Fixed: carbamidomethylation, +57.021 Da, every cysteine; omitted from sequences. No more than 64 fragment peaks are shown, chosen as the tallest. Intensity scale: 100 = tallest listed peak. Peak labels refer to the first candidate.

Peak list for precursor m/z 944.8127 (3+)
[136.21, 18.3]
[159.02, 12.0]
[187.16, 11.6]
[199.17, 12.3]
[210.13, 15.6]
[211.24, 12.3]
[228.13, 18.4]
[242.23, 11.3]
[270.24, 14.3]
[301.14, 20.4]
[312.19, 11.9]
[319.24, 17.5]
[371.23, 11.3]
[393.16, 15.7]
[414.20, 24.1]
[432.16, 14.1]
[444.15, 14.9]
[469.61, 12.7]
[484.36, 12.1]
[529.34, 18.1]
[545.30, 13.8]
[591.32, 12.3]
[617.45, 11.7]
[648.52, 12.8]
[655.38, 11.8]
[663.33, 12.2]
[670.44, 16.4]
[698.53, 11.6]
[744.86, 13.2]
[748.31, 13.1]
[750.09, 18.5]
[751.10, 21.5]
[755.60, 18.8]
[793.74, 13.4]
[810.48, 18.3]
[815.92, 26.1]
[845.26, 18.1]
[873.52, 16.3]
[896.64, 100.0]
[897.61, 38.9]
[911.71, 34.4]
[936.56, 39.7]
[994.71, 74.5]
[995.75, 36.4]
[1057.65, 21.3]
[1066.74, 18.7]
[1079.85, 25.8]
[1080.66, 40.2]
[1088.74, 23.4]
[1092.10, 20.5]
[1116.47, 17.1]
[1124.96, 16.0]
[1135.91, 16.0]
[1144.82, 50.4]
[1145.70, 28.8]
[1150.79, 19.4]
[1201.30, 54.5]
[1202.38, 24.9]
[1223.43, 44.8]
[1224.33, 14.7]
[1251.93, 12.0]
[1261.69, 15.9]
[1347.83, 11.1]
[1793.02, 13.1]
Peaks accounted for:
301.14  b(3)-H2O
319.24  b(3)
414.20  b(4)-H2O
432.16  b(4)
545.30  b(5)
845.26  b(8)
896.64  y(16)²⁺
911.71  y(8)
994.71  y(18)²⁺
1116.47  b(21)-H2O²⁺
1144.82  y(21)²⁺
1201.30  y(22)²⁺
Shortlist:
* GCTIIEGNPVPLTDNNIIEQALGEHK (confidence 0.90)
Modified residues: only the fixed ones
Formula: C121H198N34O42S
Calculated monoisotopic mass: 2831.4124 Da
Bonds covered: 6 of 25
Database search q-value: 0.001
Measured neutral mass: 2831.416 Da

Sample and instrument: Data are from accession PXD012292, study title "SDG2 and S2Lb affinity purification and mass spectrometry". Derived from Arabidopsis thaliana. Affinity purification-mass spectrometry was used to identify proteins interacting with the Arabidopsis histone H3K4 methyltransferase SDG2 and the COMPASS-like subunit S2Lb. Immunoprecipitates from myc-SDG2 and S2Lb-GFP expressing seedlings were compared with wild-type seedling controls across biological replicates. Sample conditions: material: seedlings; time: 10 days old. For digestion, trypsin was used. Tandem mass spectra were obtained on Orbitrap Fusion. Expect fragment mass errors of up to 0.5 m/z.